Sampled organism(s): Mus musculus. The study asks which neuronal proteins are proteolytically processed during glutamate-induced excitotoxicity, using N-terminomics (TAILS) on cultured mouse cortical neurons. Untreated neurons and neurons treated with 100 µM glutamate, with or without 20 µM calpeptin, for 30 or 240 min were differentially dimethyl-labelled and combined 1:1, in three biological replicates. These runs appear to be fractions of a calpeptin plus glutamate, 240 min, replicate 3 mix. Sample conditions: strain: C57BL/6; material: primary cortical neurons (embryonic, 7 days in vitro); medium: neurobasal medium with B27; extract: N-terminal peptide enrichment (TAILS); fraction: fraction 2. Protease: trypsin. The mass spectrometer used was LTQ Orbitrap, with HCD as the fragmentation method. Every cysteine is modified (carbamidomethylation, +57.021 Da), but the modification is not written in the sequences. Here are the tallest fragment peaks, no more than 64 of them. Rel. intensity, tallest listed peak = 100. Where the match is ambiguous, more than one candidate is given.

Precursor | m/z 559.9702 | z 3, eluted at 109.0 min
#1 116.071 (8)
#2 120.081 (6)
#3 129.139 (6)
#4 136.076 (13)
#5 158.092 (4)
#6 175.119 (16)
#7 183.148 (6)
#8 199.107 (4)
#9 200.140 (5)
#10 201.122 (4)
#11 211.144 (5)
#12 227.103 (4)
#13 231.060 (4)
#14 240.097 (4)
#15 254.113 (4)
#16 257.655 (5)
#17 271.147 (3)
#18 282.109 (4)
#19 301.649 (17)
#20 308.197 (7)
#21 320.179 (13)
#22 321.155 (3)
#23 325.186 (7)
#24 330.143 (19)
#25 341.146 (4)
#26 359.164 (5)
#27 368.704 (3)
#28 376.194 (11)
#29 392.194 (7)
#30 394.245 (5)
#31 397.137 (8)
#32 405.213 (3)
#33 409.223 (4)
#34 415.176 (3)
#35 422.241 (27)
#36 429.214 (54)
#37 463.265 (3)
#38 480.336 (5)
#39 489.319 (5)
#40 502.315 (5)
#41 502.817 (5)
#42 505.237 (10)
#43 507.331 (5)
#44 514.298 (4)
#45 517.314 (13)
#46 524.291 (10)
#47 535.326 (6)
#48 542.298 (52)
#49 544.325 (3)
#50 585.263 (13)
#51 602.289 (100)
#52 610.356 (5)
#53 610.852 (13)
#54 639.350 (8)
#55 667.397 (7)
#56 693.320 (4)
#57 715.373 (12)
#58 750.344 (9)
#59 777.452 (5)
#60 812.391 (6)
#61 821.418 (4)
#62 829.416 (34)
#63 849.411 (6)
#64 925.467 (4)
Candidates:
  [Dimethyl]-DWVIPPINLPENSR - highly likely
Molecular formula: C77H120N20O22
Calculated mass: 1676.8886 Da
Precursor mass error: +0.1 ppm
Intensity explained: 68%
Protein match: Cadherin-2 (Cdh2, P15116)
Residues the ladder does not order: D1-W2, P6-I7, N12-S13
Annotated peaks:
602.289 → y5
429.214 → b3
542.298 → b4
829.416 → y7
422.241 → internal-PPIN
330.143 → b2
301.649 → y5 2+
175.119 → y1
585.263 → y5-NH3
715.373 → y6
376.194 → y3
505.237 → y4
524.291 → b4-H2O
116.071 → a1
639.350 → b5
308.197 → internal-IPP
325.186 → internal-PIN
812.391 → y7-NH3
535.326 → internal-PPINL
183.148 → internal-IP-CO
359.164 → y3-NH3
211.144 → internal-IP
341.146 → internal-PEN
199.107 → internal-PE-CO
227.103 → internal-PE
158.092 → y1-NH3
925.467 → y8-NH3